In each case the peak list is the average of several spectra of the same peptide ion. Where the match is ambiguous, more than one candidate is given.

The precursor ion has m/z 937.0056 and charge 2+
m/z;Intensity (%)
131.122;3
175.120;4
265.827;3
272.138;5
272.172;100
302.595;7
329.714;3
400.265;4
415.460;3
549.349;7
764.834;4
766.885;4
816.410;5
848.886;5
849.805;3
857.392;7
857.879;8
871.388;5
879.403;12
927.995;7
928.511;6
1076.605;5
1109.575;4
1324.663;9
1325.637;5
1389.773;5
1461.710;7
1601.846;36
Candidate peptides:
  KIVAHGSAQALQANPDPR	very high
Mods: none; Molecular formula: C80H133N27O25; Protein: Intermembrane phospholipid transport system ATP-binding protein MlaF (mlaF, P63386); Position in protein: 222-239
Explained peaks:
y(1)	175.120
y(2)	272.172
b(5)	549.349
y(15)(2+)	766.885
y(16)(2+)	816.410
precursor-H2O(2+)	927.995
precursor-H2O(2+) M+1	928.511
y(10)	1109.575
y(13)	1324.663
b(14)	1389.773
y(14)	1461.710
b(16)	1601.846

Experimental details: The sample analysed here came from Escherichia coli. Fragmentation method: HCD.